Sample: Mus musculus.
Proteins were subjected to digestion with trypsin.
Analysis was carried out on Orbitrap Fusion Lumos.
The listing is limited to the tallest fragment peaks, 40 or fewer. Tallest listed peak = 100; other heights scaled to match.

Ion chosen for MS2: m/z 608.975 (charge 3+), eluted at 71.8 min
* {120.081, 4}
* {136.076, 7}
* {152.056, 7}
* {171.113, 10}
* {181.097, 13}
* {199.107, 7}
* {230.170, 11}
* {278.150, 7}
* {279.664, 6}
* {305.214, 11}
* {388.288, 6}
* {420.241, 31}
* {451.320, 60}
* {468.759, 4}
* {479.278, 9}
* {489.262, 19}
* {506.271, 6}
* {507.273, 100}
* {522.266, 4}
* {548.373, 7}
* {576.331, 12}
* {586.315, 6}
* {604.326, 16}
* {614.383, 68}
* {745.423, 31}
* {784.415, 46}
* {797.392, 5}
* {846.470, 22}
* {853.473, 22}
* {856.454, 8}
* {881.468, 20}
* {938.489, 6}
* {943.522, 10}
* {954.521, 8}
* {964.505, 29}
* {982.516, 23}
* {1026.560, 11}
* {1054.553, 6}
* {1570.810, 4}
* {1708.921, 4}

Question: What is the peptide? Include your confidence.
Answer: (+304.21)-DSPPT(+79.97)PTMYK(+304.21)
Posterior probability: 99%

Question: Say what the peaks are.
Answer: y1 451.320; y2 614.383; y3 745.423; y4 846.470; y5 943.522; b1 420.241; b2 507.273; b3 604.326; y6-H3PO4 1026.560; b2-H2O 489.262; b3-H2O 586.315; b5-H3PO4 784.415; b6-H3PO4 881.468; b7-H3PO4 982.516; a2 479.278; a3 576.331; PT-CO internal 171.113; PT-H2O internal 181.097; PT internal 199.107; Imm-Y 136.076; intact tag 305.214

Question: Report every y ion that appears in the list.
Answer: y1, y2, y3, y4 and y5.

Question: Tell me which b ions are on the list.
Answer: b1, b2 and b3.